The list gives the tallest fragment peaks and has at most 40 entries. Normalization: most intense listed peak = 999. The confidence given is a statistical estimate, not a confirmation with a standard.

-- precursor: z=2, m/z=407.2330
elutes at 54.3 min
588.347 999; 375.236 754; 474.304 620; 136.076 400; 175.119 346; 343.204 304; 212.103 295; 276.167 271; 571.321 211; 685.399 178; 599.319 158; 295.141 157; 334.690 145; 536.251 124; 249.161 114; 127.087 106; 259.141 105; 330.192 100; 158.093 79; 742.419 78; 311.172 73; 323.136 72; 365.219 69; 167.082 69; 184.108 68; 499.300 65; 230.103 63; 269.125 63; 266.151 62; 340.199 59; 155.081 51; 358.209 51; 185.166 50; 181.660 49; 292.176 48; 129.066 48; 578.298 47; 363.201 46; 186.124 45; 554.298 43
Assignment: AGPNVVTR
Confidence: 0.99
Chemical formula: C34H60N12O11 | Calculated mass: 812.4505 Da | Intensity explained: 74% | Protein match: Large ribosomal subunit protein uL3 (rplC, P9WH87) | Protein positions: 31-38 | Observed mass: 812.451 Da
Identified fragments: 588.347 [y5] | 375.236 [y3] | 474.304 [y4] | 175.119 [y1] | 343.204 [y6++] | 212.103 [int. PN] | 276.167 [y2] | 571.321 [y5-NH3] | 685.399 [y6] | 334.690 [y6-NH3++] | 127.087 [int. GP-CO] | 259.141 [y2-NH3] | 158.093 [y1-NH3] | 742.419 [y7] | 311.172 [int. PNV] | 323.136 [b4-NH3] | 184.108 [int. PN-CO] | 269.125 [int. GPN] | 155.081 [int. GP] | 358.209 [y3-NH3] | 129.066 [b2] | 363.201 [y7-NH3++]

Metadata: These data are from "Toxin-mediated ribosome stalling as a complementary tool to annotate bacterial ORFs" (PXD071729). The sample was obtained from Mycobacterium tuberculosis H37Rv. Enzymatic digestion was performed using trypsin. These spectra were measured on Orbitrap Eclipse.